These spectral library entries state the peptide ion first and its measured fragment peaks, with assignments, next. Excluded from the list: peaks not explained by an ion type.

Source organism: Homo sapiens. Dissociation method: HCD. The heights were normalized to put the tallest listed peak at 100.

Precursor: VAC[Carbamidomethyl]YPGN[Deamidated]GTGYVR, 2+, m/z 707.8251
-----
[133.043, 30] immonium C(cam)
[136.076, 11] immonium Y
[143.118, 6] a2
[155.082, 2] internal PG
[171.113, 12] b2
[175.119, 5] y1
[232.075, 5] internal AC[Carbamidomethyl]
[274.187, 1] y2
[296.106, 23] internal C[Carbamidomethyl]Y-CO
[303.148, 6] a3
[324.101, 7] internal C[Carbamidomethyl]Y
[331.143, 53] b3
[395.137, 2] internal AC[Carbamidomethyl]Y
[461.225, 23] y9^2
[466.211, 6] a4
[494.205, 2] b4
[494.274, 1] y4
[542.756, 6] y10^2
[595.315, 2] y5
[652.341, 22] y6
[749.357, 1] y7-H2O
[767.368, 17] y7
[824.390, 10] y8
[903.433, 4] y9-H2O
[921.442, 100] y9
[1084.505, 14] y10
[1244.537, 4] y11
-----
Confidence in the match: 0.99

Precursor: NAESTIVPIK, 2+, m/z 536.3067
-----
[129.103, 6] y1-H2O
[130.087, 5] y1-NH3
[147.113, 14] y1
[158.093, 53] a2
[169.061, 9] b2-NH3
[173.092, 5] internal AE-CO
[183.150, 8] internal PI-CO
[186.088, 41] b2
[201.087, 5] internal AE
[211.145, 7] internal PI
[215.140, 1] internal TI
[260.197, 4] y2
[284.161, 4] internal STI-H2O
[297.120, 3] b3-H2O
[298.104, 8] b3-NH3
[300.119, 3] internal EST-H2O
[302.172, 4] internal STI
[315.131, 22] b3
[318.131, 2] internal EST
[339.239, 4] y3-H2O
[357.250, 100] y3
[384.152, 2] b4-H2O
[385.138, 2] b4-NH3
[401.240, 4] internal STIV
[402.162, 2] b4
[431.215, 4] internal ESTI
[456.319, 22] y4
[485.199, 2] b5-H2O
[569.405, 12] y5
[598.285, 3] b6-H2O
[670.451, 18] y6
[739.474, 3] y7-H2O
[757.484, 61] y7
[868.516, 8] y8-H2O
[886.526, 53] y8
[957.568, 5] y9
-----
Confidence in the match: 0.99

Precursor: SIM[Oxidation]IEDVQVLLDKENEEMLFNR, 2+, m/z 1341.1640
-----
[173.128, 10] a2
[175.119, 18] y1
[201.124, 13] b2
[289.161, 13] y2
[348.158, 55] b3
[436.229, 18] y3
[505.197, 19] internal M[Oxidation]IED
[549.314, 17] y4
[680.356, 20] y5
[687.300, 14] b6-H2O
[809.403, 21] y6
[932.443, 25] b8
[989.006, 49] y16^2
[1031.512, 38] b9
[1181.516, 64] y9
[1332.668, 43] prec-NH3^2
[1424.639, 73] y11
[1537.755, 78] y12
[1650.805, 100] y13
[1749.885, 49] y14
[1877.956, 22] y15
-----
Confidence in the match: 0.99

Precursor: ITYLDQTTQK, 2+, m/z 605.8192
-----
[84.045, 4] immonium Q-NH3
[84.081, 22] immonium K-NH3
[86.097, 100] immonium L/I
[88.040, 2] immonium D
[101.072, 6] immonium Q
[129.102, 46] y1-H2O
[130.086, 15] y1-NH3
[136.076, 49] immonium Y
[147.113, 33] y1
[187.144, 34] a2
[197.128, 11] b2-H2O
[215.139, 31] b2
[230.114, 3] internal QT
[237.123, 11] internal TY-CO
[244.093, 2] internal DQ
[249.160, 13] internal YL-CO
[258.145, 5] y2-NH3
[265.119, 7] internal TY
[277.155, 5] internal YL
[360.192, 12] b3-H2O
[376.220, 10] y3
[477.267, 9] y4
[498.753, 4] y8^2
[720.350, 34] y6
[833.435, 26] y7
[996.500, 39] y8
[1079.527, 3] y9-H2O
[1097.546, 17] y9
-----
Confidence in the match: 0.99